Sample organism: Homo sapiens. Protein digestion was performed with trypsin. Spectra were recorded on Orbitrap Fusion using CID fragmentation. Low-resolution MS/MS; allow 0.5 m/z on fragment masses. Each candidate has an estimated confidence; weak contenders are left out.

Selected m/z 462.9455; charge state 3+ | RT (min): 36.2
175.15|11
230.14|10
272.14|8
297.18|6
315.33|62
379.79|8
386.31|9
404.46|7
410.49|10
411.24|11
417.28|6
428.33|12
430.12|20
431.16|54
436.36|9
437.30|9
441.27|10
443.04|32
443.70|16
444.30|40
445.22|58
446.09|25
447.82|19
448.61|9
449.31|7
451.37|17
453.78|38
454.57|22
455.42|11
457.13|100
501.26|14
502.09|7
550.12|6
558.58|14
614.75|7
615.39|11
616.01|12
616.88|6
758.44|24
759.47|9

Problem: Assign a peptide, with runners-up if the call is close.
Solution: [TMT6plex]-RDAADK[TMT6plex]PR
Match confidence: probable, 95%

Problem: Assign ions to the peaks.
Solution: [(457.13, "p-18^3"), (315.33, "y_3^2"), (758.44, "b_5"), (443.70, "y_6^2"), (501.26, "b_2 or y_7^2"), (558.58, "b_6^2"), (175.15, "y_1"), (386.31, "b_1"), (759.47, "b_5 iso1"), (379.79, "b_5^2"), (272.14, "y_2")]

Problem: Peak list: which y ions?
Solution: y1, y2, y3 and y6.

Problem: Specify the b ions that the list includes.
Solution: b1, b5 and b6.